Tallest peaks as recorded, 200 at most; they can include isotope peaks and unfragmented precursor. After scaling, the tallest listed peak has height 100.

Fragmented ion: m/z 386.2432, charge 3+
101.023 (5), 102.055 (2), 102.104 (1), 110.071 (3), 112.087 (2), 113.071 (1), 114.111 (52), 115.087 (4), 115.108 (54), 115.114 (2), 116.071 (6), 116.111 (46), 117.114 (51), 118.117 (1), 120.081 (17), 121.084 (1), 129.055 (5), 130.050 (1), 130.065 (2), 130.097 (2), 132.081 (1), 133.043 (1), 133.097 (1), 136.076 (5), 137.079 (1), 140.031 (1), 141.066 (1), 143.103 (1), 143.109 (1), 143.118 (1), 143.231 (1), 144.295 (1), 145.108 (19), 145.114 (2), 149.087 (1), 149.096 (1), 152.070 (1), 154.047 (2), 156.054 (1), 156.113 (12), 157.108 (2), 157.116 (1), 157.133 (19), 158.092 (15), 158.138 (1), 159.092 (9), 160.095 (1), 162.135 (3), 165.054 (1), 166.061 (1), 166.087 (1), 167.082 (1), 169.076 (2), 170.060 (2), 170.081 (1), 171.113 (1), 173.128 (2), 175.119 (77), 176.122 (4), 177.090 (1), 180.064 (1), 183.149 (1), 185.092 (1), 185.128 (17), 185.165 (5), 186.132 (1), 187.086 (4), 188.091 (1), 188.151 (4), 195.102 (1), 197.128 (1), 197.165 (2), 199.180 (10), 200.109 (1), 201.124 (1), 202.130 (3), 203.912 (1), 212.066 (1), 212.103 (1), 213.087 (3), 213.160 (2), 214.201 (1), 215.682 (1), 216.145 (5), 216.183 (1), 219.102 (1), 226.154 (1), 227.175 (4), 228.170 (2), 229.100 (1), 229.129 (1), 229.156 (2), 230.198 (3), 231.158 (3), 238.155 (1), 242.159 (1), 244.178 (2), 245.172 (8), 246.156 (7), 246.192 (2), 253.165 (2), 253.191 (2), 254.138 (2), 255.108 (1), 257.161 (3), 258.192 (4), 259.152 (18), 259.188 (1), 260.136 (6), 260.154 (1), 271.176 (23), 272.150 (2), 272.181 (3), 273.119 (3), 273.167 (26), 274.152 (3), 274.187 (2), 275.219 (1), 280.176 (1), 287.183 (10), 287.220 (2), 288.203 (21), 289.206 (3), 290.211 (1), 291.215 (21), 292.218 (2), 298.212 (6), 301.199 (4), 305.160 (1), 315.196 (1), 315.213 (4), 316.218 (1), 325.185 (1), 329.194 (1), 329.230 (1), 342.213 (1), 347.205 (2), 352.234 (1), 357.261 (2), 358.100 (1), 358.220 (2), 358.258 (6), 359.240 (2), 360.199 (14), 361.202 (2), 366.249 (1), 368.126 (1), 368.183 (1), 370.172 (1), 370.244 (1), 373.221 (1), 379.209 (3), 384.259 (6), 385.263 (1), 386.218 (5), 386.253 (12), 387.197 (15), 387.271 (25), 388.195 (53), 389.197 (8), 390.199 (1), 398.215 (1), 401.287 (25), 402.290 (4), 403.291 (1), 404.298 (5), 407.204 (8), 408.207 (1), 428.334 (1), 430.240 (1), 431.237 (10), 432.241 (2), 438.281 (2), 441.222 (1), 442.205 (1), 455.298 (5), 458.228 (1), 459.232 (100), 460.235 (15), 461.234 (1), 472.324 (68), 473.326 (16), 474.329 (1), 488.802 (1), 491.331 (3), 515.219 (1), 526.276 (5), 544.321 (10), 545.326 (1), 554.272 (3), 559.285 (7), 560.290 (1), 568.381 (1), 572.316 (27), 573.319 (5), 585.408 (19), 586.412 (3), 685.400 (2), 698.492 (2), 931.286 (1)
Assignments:
175.119: y1 +R
288.203: y2 +L
401.287: y3 +L
472.324: y4 +A
585.408: y5 +I
698.492: y6 +L
259.152: b1 +[iTRAQ4plex]-N
388.195: b2 +E
459.232: b3 +A
572.316: b4 +L
685.400: b5 +I
157.108: y1-H2O
158.092: y1-NH3
271.176: y2-NH3
384.259: y3-NH3
455.298: y4-NH3
568.381: y5-NH3
441.222: b3-H2O
442.205: b3-NH3
231.158: a1
360.199: a2
431.237: a3
544.321: a4
157.133: internal AL-CO
185.128: internal AL
199.180: internal LI-CO
227.175: internal LI
298.212: internal ALI
102.055: imm(E)
112.087: imm(R-NH3)
145.108: intact tag
114.111: tag reporter
115.108: tag reporter
115.114: tag reporter
116.111: tag reporter
117.114: tag reporter
118.117: tag reporter iso1
158.138: internal AL-CO iso1
176.122: y1 iso1
186.132: internal AL iso1
260.154: b1 iso1
272.181: y2-NH3 iso1
289.206: y2 iso1
290.211: y2 iso2
361.202: a2 iso1
385.263: y3-NH3 iso1
389.197: b2 iso1
390.199: b2 iso2
402.290: y3 iso1
403.291: y3 iso2
432.241: a3 iso1
460.235: b3 iso1
461.234: b3 iso2
473.326: y4 iso1
474.329: y4 iso2
545.326: a4 iso1
573.319: b4 iso1
586.412: y5 iso1
Match: [iTRAQ4plex]-NEALIALLR
Probability: 99%
Chemical formula: C49[13C]3H93N14[15N]O14
Calculated monoisotopic mass: 1155.7097 Da
Matched intensity: 68%
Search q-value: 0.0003
Source protein: Plastin-2 (Lcp1, Q61233)
Position in protein: 245-253
Measured neutral mass: 1155.708 Da
Order taken from the database: none

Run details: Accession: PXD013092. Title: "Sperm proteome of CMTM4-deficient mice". The biological source of the sample is Mus musculus. Conditions of this sample: material: sperm; itraq mix: Cmtm4 knockout and wild type. Peptides were generated by digestion with trypsin. What were the spectra measured on? Q Exactive.